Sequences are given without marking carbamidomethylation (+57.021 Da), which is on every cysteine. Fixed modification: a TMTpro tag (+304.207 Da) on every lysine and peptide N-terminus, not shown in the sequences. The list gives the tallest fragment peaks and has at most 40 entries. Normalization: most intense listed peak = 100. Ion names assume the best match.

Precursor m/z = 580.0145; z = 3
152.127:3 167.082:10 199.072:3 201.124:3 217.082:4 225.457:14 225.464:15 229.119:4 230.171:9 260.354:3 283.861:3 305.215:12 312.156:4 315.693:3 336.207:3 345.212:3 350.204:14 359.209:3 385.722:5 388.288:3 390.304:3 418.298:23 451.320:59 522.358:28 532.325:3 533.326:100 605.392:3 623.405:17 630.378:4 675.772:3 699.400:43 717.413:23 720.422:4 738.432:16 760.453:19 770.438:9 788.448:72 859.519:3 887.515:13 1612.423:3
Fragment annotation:
| m/z | ion |
|---|---|
| 451.320 | y(1) +K |
| 522.358 | y(2) +A |
| 623.405 | y(3) +T |
| 738.432 | y(4) +D |
| 418.298 | b(1) +L |
| 533.326 | b(2) +D |
| 630.378 | b(3) +P |
| 717.413 | b(4) +S |
| 788.448 | b(5) +A |
| 887.515 | b(6) +V |
| 605.392 | y(3)-H2O |
| 720.422 | y(4)-H2O |
| 699.400 | b(4)-H2O |
| 770.438 | b(5)-H2O |
| 390.304 | a(1) |
| 760.453 | a(5) |
| 859.519 | a(6) |
| 199.072 | int. DT-H2O |
| 201.124 | int. LD-CO |
| 217.082 | int. DT |
| 229.119 | int. LD |
| 305.215 | intact tag |
Candidate: LDPSAVLDTAK (confident)
Calculated mass: 1737.0169 Da | Mass error: +2.7 ppm | Share of listed intensity explained: 82% | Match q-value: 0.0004 | Measured neutral mass: 1737.022 Da | Order taken from the database: none

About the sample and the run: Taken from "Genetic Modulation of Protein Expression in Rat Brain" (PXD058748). Organism(s): Rattus norvegicus. Sample conditions: material: whole brain. Protease for the digest: trypsin. Data were collected with HCD fragmentation on Orbitrap Fusion.